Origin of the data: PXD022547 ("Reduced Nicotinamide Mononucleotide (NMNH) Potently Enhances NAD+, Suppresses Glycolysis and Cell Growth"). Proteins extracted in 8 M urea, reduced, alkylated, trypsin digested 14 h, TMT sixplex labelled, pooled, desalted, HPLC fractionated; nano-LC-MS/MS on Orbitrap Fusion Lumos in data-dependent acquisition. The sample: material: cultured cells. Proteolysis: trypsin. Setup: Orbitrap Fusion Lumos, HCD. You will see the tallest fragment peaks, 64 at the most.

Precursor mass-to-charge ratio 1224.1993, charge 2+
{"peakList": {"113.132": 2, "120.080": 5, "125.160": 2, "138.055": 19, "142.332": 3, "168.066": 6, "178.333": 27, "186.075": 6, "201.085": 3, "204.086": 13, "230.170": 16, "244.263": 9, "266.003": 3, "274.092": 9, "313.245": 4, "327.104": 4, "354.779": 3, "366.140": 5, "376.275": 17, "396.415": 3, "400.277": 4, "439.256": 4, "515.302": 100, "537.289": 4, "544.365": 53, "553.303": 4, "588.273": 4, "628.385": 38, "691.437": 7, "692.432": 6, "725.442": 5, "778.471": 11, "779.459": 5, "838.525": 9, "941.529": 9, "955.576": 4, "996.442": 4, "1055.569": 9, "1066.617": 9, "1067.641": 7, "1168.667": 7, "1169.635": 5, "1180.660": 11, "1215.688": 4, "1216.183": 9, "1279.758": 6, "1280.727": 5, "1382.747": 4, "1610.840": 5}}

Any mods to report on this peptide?
Yes, it bears a TMT 6/10/11-plex tag on the N-terminus and a TMT 6/10/11-plex tag on K18.

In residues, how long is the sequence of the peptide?
Number of residues: 18.

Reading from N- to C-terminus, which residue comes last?
Lysine [K].

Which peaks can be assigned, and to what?
| m/z | ion |
|---|---|
| 376.275 | y1 |
| 544.365 | y3 |
| 691.437 | y4 |
| 778.471 | y5 |
| 941.529 | y6 |
| 1055.569 | y7 |
| 1168.667 | y8 |
| 400.277 | b2 |
| 515.302 | b3 |
| 628.385 | b4 |
| 725.442 | b5 |
| 838.525 | b6 |
| 1066.617 | b8 |
| 1180.660 | b9 |
| 1279.758 | b10 |
| 1215.688 | precursor-NH3++ |
| 439.256 | LDIP internal |
| 120.080 | immonium F |
| 230.170 | cleaved tag |
| 1216.183 | precursor-NH3++ iso1 |

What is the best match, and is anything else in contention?
[TMT6plex]-GLDIPLLDNVINYSFPAK[TMT6plex]
Conf.: high
Alternatives: none

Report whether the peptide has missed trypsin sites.
No.